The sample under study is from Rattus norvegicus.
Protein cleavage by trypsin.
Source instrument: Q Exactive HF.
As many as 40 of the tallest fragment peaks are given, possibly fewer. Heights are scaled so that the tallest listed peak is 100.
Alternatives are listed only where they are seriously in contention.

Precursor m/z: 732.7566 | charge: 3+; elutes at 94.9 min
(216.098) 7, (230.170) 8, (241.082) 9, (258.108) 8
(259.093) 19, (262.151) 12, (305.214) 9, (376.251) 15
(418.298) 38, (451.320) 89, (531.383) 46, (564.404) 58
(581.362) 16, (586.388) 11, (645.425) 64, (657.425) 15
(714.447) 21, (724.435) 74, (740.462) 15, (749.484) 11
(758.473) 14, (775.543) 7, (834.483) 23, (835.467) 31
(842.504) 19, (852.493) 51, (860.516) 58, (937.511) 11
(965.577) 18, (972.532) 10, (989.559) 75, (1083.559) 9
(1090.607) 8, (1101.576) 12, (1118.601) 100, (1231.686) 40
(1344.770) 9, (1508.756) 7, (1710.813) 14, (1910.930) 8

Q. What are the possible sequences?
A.
  [TMTpro]-LINSQEELIQC[Carbamidomethyl]LK[TMTpro] (prob. 99%)

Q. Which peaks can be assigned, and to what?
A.
216.098 int SQ
241.082 int EE-H2O
258.108 int QE
259.093 int EE
305.214 whole tag
418.298 b1+
451.320 y1+
531.383 b2+
564.404 y2+
645.425 b3+
714.447 b4-H2O+
724.435 y3+
834.483 y4-H2O+
835.467 y4-NH3+
842.504 b5-H2O+
852.493 y4+
860.516 b5+
965.577 y5+
972.532 b6-NH3+
989.559 b6+
1090.607 a7+
1101.576 b7-NH3+
1118.601 b7+
1231.686 b8+
1344.770 b9+

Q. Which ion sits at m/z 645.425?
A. Ion b3+ is the peak at m/z 645.425: the first 3 residues (LIN), charge 1+.

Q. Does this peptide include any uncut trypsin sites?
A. The peptide contains none.